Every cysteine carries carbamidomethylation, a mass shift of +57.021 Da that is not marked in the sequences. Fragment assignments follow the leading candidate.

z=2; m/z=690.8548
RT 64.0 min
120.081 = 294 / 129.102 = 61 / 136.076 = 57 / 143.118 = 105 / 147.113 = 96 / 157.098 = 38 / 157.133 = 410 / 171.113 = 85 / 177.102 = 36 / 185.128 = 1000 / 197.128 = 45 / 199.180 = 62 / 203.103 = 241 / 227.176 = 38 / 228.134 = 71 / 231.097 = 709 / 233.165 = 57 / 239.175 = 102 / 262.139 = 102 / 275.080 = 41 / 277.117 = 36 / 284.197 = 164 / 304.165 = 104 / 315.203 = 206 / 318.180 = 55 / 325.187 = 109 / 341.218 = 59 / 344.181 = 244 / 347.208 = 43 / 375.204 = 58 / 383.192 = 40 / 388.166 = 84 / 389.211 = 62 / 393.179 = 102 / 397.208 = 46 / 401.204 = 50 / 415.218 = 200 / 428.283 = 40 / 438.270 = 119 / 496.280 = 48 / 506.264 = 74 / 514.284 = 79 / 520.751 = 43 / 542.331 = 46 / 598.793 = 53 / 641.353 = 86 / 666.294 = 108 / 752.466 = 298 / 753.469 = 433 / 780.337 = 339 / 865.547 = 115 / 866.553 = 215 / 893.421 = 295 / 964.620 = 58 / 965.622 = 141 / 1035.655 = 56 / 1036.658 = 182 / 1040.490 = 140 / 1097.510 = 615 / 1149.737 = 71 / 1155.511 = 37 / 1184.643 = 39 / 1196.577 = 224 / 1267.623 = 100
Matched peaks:
- 147.113: y1
- 262.139: y2
- 393.179: y3
- 506.264: y4
- 666.294: y5
- 780.337: y6
- 893.421: y7
- 1040.490: y8
- 520.751: y8(2+)
- 1097.510: y9
- 1196.577: y10
- 598.793: y10(2+)
- 1267.623: y11
- 185.128: b2
- 284.197: b3
- 341.218: b4
- 129.102: y1-H2O
- 157.133: a2
- 143.118: AV-CO internal
- 157.098: VG internal
- 171.113: AV internal
- 228.134: IN internal
- 275.080: NC internal
- 304.165: VGF internal
- 318.180: GFI internal
- 375.204: FIN internal
- 388.166: INC internal
- 120.081: Imm-F
Proposed peptide: IAVGFINCLMDK [99%]
Theoretical neutral mass: 1379.6941 Da
Precursor error: +0.7 ppm
Share of listed intensity explained: 53%
Cleavages seen: 11 of 11
Protein match: Uncharacterized protein (PSYICH_LOCUS8312, A0A9P0CSY9)
Residues: 125-136
Species: Psylliodes chrysocephalus
Order not shown by the fragments: none

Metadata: Sample from Psylliodes chrysocephalus. Recorded for this sample: material: whole body, adult females (pool of 4). The enzyme used for digestion was trypsin. Acquisition details: instrument Q Exactive, fragmentation HCD.